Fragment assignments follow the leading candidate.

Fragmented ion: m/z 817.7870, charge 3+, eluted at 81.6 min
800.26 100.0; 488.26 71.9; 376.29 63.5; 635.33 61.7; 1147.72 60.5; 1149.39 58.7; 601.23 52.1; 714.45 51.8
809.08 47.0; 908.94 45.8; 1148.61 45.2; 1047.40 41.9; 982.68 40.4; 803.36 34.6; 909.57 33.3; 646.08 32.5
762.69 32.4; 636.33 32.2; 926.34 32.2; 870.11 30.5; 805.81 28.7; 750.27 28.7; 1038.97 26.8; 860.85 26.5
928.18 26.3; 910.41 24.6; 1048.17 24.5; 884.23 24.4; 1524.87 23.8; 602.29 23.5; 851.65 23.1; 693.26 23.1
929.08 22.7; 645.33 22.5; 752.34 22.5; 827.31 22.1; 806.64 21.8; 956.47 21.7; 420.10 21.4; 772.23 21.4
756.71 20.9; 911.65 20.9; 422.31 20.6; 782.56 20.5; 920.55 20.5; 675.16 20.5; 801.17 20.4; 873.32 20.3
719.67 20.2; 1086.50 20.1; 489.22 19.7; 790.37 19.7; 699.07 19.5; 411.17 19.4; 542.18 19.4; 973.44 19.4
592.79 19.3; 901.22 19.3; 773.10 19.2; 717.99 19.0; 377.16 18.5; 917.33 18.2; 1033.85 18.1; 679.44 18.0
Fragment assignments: 376.29: y1+ +K[TMT6plex], 635.33: y3+ +MQ, 750.27: y4+ +D, 901.22: y5+ +E[Cation:Na], 592.79: y8++ +VAI, 762.69: y11++ +PIE, 926.34: y14++ +ILT, 982.68: y15++ +I, 1047.40: y16++ +E, 488.26: b2+ +[TMT6plex]-EE, 601.23: b3+ +I, 714.45: b4+ +I, 827.31: b5+ +L, 719.67: b11++, 851.65: b13++ +IE[Cation:Na], 908.94: b14++ +D, 675.16: b10-H2O++, 377.16: y1+ isotope, 489.22: b2+ isotope, 602.29: b3+ isotope, 636.33: y3+ isotope
Suggested sequence: [TMT6plex]-EEIILTPIEVAIEDMQK[TMT6plex], carrying a sodium ion in place of a proton (+21.982 Da) at an undetermined site
P(correct): 90%
From protein: Dedicator of cytokinesis protein 7 (DOCK7, Q96N67); Position in protein: 1986-2002; Taxon: Homo sapiens; Observed mass: 2450.339 Da

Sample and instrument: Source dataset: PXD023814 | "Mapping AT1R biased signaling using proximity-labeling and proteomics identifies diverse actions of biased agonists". The sample was taken from Homo sapiens. Doxycycline-induced AT1R-APEX cells, biotin-phenol/H2O2 labeling, TCA precipitation, streptavidin enrichment, LysC/trypsin on-bead digestion, SL-TMT labeling and pooling, Sep-Pak C18; Orbitrap Fusion / Fusion Lumos LC-MS/MS. Experimental condition: material: cells (streptavidin-enriched proximity-labeled proteins); genotype: doxycycline-inducible AT1R-APEX overexpression; extract: biotin-streptavidin enrichment; method: TMT multiplexed labeling, Orbitrap. Cleaved with trypsin. The method of fragmentation was CID. MS2 resolution: low (0.5 m/z tolerance).